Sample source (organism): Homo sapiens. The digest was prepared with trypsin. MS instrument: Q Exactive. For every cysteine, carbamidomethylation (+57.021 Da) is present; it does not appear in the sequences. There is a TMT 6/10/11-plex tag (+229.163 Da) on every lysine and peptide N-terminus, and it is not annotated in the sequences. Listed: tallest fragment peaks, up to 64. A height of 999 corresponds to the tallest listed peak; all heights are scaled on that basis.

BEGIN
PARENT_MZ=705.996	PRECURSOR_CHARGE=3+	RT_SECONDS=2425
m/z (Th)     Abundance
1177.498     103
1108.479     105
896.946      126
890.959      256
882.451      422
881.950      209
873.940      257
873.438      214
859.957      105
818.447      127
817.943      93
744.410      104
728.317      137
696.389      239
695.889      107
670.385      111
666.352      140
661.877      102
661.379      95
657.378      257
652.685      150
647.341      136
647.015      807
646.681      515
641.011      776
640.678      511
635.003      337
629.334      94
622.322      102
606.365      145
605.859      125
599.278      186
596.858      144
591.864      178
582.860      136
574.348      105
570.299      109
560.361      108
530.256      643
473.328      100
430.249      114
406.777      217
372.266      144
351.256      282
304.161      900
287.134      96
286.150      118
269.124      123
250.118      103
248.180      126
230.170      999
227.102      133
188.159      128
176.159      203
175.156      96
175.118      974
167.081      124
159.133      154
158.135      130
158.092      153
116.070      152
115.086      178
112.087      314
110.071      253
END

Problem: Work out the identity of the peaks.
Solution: 110.071 [H immonium]; 112.087 [R-NH3 immonium]; 158.092 [y1-NH3]; 175.118 [y1]; 230.170 [cleaved tag]; 286.150 [y2-H2O]; 287.134 [y2-NH3]; 304.161 [y2]; 372.266 [b2++]; 406.777 [b3-H3PO4++]; 530.256 [y4]; 596.858 [b6-H3PO4++]; 599.278 [y5-H3PO4]; 661.379 [b7-H3PO4++]; 661.877 [b7-H3PO4++ iso1]; 728.317 [y6-H3PO4]; 1108.479 [y9-H3PO4]

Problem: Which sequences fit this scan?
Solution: KRS[Phospho]WGHES[Phospho]PEER
Posterior probability: 99%

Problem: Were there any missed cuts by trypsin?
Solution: 2: after K1 and R2.

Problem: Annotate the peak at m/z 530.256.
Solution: At m/z 530.256 the ion is y4, which denotes the last 4 residues (PEER), charge 1+.

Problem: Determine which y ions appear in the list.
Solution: y1, y2 and y4.

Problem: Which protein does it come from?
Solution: G patch domain-containing protein 8 (GPATCH8, Q9UKJ3), residues 1007 to 1018.